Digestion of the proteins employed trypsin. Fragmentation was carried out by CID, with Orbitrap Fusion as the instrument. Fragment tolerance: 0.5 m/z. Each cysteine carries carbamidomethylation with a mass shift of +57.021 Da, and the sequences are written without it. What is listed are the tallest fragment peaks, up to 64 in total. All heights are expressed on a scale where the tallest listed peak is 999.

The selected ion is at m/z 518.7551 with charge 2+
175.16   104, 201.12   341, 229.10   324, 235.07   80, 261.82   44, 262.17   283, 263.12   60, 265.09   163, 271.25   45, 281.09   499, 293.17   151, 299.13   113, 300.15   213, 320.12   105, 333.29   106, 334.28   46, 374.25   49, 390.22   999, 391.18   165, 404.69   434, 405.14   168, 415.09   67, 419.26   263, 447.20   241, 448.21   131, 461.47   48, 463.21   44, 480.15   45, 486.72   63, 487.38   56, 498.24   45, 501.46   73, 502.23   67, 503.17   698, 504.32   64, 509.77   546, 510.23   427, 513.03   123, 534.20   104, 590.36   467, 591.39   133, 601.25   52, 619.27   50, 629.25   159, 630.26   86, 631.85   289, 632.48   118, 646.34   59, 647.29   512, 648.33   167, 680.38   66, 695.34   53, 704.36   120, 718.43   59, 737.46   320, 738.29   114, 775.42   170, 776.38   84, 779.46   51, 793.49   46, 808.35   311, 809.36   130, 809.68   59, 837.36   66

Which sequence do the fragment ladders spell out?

With a charge of 2+, the precursor at m/z 518.7551 amounts to 1035.496 Da as a neutral molecule.

y series, read from the C-terminus, beginning at water plus a proton (19.018):
y1 175.16: +156.14 = R
y2 262.17: +87.01 = S
y3 333.29: +71.12 = A
y4 390.22: +56.93 = G
y5 503.17: +112.95 = L/I
y6 590.36: +87.19 = S
y7 737.46: +147.10 = a mass that would fit F, or M(+15.99)
y8 808.35: +70.89 = A
Subtract the last y ion from the whole peptide (MH+): 228.15 = tentatively D + L/I, or E + V, or M + P, or N + N, order unknown

Start at 1.007 (a proton) and follow the b series from the N-terminus:
b2 229.10: +228.09 = tentatively D + L/I, or E + V, or M + P, or N + N, order unknown
b3 300.15: +71.05 = A
b4 447.20: +147.05 = a mass that would fit F, or M(+15.99)
b5 534.20: +87.00 = S
b6 647.29: +113.09 = L/I
b7 704.36: +57.07 = G
b8 775.42: +71.06 = A
From the last b ion to the whole peptide (MH+, less water): 243.07 = tentatively D + K/Q, or E + N, or G + W, or R + S, order unknown

Result: [228.09]A[147.05]SLGASR, incomplete where a mass is shown. L = Leu or Ile.

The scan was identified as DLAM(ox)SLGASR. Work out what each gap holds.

The gap of 228.09 is DL, calculated 228.111.
The gap of 147.05 is M(ox), calculated 147.035.
Peptide mass: 1035.502 Da (calculated).

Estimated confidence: confident, 99%
Fragment assignments: 175.16 [y1], 201.12 [a2], 229.10 [b2], 262.17 [y2], 300.15 [b3], 333.29 [y3], 390.22 [y4], 391.18 [y4 M+1], 404.69 [y8^2], 419.26 [a4], 447.20 [b4], 503.17 [y5], 504.32 [y5 M+1], 509.77 [p-H2O^2], 534.20 [b5], 590.36 [y6], 591.39 [y6 M+1], 619.27 [a6], 629.25 [b6-H2O], 630.26 [b6-H2O M+1], 647.29 [b6], 648.33 [b6 M+1], 704.36 [b7], 737.46 [y7], 738.29 [y7 M+1], 775.42 [b8], 776.38 [b8 M+1], 808.35 [y8], 809.36 [y8 M+1]